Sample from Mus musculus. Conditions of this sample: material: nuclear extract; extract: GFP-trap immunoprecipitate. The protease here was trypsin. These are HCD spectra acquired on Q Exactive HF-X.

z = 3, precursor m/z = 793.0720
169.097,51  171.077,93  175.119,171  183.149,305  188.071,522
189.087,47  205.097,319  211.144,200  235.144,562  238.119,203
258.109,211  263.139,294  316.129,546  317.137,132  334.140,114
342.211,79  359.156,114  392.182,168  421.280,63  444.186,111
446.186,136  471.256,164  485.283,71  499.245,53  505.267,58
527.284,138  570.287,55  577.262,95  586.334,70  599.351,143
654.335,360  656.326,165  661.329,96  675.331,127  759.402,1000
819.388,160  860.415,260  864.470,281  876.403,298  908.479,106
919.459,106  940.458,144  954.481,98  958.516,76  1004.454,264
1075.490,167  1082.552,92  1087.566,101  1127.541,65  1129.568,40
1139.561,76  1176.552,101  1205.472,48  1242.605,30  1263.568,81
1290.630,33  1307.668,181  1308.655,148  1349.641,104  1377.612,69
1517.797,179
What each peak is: y1 = 205.10; y2 = 334.14; y7 = 860.42; b4 = 342.21; b5 = 471.26; b6 = 599.35; b9 = 954.48; b10 = 1082.55; b11 = 1139.56; b11^2 = 570.29; b13 = 1307.67; b13^2 = 654.34; b15 = 1517.80; b15^2 = 759.40; b17^2 = 864.47; b19^2 = 958.52; y2-H2O = 316.13; y3-H2O = 444.19; b13-NH3 = 1290.63; int(PA) = 169.10; int(ST-H2O) = 171.08; int(PL-CO) = 183.15; int(ST) = 189.09; int(PL) = 211.14; int(EQ) = 258.11; int(TQE) = 359.16; int(PLPI) = 421.28; int(STQE) = 446.19; int(PISTQ) = 527.28; int(PISTQE) = 656.33
Leading candidate: KAAAEKPEEQGPAPLPISTQEW 0.99
Calculated monoisotopic mass: 2376.1961 Da; Mass error: -0.8 ppm; Protein match: SIN3-HDAC complex-associated factor (Sinhcaf, Q8C8M1); Precursor neutral mass: 2376.194 Da; Residues the ladder does not order: K1-A4, P7-E9, P12-A13, P14-L15, P16-I17, S18-T19